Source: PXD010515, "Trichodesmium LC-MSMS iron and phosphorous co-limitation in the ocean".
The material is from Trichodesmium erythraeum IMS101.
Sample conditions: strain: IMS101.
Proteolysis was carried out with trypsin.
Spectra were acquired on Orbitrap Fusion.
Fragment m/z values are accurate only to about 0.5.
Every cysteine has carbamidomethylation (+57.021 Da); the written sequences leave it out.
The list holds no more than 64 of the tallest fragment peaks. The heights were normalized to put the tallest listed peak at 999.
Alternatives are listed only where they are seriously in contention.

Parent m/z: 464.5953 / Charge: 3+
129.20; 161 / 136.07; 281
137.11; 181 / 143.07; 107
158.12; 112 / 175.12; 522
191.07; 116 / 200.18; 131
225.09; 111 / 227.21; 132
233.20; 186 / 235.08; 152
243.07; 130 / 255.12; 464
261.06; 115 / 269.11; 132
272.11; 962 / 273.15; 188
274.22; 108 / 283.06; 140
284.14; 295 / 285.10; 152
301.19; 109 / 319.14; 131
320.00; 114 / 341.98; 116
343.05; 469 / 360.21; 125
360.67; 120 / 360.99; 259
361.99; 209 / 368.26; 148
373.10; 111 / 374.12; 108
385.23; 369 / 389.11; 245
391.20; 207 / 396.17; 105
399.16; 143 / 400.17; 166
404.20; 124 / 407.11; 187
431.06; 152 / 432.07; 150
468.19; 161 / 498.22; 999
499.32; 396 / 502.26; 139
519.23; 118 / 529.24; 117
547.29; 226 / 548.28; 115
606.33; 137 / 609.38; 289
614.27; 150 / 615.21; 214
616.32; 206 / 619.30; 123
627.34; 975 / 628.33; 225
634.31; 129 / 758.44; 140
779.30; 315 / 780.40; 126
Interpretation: KVTAFSMELIPR (confidence 0.99)
Formula: C63H106N16O17S; Precursor error: -0.1 ppm; Matched intensity: 44%; Backbone bonds with an ion: 8 of 11; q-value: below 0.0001; Protein: NAD(P) transhydrogenase subunit alpha part 1 (Tery_4705, Q10VQ6); Protein positions: 111-122; Organism: Trichodesmium erythraeum; Observed mass: 1390.764 Da
Ions assigned: 175.12: y1+ | 200.18: a2+ | 255.12: y2-NH3+ | 272.11: y2+ | 301.19: a3+ | 385.23: y3+ | 400.17: b4+ | 498.22: y4+ | 499.32: y4+ isotope | 529.24: b5-H2O+ | 547.29: b5+ | 609.38: b11++ or y5-H2O+ | 627.34: y5+ | 628.33: y5+ isotope | 634.31: b6+ | 758.44: y6+